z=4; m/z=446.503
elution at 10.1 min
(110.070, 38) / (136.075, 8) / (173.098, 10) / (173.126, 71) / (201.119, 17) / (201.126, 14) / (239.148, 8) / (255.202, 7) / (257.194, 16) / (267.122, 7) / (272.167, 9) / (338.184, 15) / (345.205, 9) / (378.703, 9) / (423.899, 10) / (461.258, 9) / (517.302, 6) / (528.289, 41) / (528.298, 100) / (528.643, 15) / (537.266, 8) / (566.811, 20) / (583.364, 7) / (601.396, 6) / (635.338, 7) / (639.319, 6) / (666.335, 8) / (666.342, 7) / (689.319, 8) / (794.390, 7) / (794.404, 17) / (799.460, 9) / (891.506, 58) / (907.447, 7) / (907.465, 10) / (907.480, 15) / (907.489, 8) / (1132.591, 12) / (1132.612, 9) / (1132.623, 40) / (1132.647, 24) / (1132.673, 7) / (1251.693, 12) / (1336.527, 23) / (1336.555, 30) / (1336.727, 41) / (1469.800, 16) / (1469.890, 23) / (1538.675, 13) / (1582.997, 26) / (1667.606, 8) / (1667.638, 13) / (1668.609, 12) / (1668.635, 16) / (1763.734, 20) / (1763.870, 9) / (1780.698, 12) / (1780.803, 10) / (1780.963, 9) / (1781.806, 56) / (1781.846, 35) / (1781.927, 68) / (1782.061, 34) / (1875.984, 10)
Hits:
1. SIISIHPKIQEHQPR (prob. 99%)
Chemical formula: C79H131N25O22 | Monoisotopic mass: 1781.9901 Da | Matched intensity: 31% | Protein: Serine incorporator 3 (SERINC3, Q13530) | Position in protein: 252-266 | Protein's organism: Homo sapiens | Order taken from the database: S1-I2, S4-I5, P7-K8, E11-Q13, P14-R15
Assigned peaks: imm H = 110.07 | a2 = 173.13 | b2 = 201.13 | y2 = 272.17 | int. SIH = 338.18 | y10^3 = 423.90 | y13^3 = 528.30 | y9^2 = 566.81 | y10^2 = 635.34 | y5 = 666.34 | y6 = 794.39 | y7 = 907.48 | y9 = 1132.62 | y10-H2O = 1251.69 | y12 = 1469.80

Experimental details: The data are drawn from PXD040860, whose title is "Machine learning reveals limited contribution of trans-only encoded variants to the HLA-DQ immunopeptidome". Material from Homo sapiens was analysed. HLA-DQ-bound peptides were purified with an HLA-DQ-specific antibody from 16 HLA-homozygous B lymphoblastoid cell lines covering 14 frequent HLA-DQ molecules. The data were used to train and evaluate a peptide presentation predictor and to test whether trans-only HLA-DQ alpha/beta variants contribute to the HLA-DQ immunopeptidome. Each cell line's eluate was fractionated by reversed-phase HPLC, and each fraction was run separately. Sample details: run type: fraction series; strain: IHW09060; material: HLA-homozygous B lymphoblastoid cells; medium: RPMI with 15% fetal bovine serum and sodium pyruvate; extract: HLA-DQ-bound peptides (SPVL3 antibody affinity eluate); fraction: RP-HPLC fraction 18. No protease was used to prepare these peptides. Run on TripleTOF 5600.